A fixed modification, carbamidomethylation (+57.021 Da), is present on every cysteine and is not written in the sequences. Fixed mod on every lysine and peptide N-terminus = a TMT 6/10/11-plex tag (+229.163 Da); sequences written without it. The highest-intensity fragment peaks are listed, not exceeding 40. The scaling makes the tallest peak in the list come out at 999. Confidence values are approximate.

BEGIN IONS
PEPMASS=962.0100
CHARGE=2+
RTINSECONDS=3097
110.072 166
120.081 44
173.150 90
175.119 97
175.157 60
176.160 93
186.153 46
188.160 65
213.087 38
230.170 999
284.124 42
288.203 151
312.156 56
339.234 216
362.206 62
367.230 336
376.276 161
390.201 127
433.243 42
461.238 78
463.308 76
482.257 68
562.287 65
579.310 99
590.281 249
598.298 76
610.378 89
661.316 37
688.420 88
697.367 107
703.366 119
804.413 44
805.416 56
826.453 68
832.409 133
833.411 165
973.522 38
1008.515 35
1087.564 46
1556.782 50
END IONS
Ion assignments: 376.276 [y1], 463.308 [y2], 610.378 [y3], 826.453 [y5], 973.522 [y6], 1087.564 [y7], 1556.782 [y12], 367.230 [b1], 579.310 [b3], 339.234 [a1], 284.124 [internal-PDA], 110.072 [Imm-H], 120.081 [Imm-F], 230.170 [tag ion]
Top hit: HPDASVNFSEFSK, probability 99%
PTMs: only the fixed ones
Elemental formula: C81[13C]8H133N19[15N]2O26
Calculated mass: 1921.9940 Da
Precursor mass error: +6.0 ppm
Intensity explained: 52%
Backbone bonds with an ion: 8 of 12
Precursor neutral mass: 1922.005 Da
Likely co-fragmented peptide: HACVPVDFEEVHVSSNADEEDIR, 3+, precursor 961.79. Ions: 175.119 [y1], 288.203 [y2], 598.298 [b3], 661.316 [y5], 697.367 [b4], 1008.515 [b7]

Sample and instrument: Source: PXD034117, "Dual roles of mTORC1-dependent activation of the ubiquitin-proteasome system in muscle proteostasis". The analysed material came from Mus musculus. Experimental condition: material: skeletal muscle. Proteolysis was carried out with trypsin. MS used: Q Exactive HF.